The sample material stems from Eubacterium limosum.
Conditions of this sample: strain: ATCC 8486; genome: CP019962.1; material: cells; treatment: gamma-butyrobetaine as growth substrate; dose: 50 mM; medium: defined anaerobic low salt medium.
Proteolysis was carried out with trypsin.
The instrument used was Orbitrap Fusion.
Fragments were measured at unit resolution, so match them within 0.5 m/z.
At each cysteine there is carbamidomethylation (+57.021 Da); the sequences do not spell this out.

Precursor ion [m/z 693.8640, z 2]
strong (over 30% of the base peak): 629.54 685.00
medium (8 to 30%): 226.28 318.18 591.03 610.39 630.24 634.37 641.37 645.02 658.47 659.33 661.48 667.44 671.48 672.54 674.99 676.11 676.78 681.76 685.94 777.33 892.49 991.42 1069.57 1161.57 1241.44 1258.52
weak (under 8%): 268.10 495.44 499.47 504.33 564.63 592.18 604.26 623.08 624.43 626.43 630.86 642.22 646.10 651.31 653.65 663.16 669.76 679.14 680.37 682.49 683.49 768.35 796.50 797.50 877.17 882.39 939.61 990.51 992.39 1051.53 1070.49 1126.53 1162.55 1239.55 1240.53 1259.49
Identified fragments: y3 = 318.18, y5 = 504.33, y8 = 777.33, y9 = 892.49, y10 = 991.42, y12 = 1161.57, y13 = 1258.52, y13 2+ = 629.54, b2 = 226.28, b5 = 495.44, b6 = 610.39, b8 = 796.50, b11 = 1069.57, b12 = 1126.53, b11-H2O = 1051.53, precursor-H2O 2+ = 685.00, b8 M+1 = 797.50, y10 M+1 = 992.39, b11 M+1 = 1070.49, y12 M+1 = 1162.55, y13 M+1 = 1259.49
Call: KPGLVN(deam)SVSGEGNK
P(correct): 99%
Competing matches: n/a
Modified residues: deamidation on N6
Calculated monoisotopic mass: 1385.7151 Da
Mass error: -1.2 ppm
Protein's organism: Eubacterium limosum
Stretches of unproven order: G3-L4, S7-V8, G10-E11, N13-K14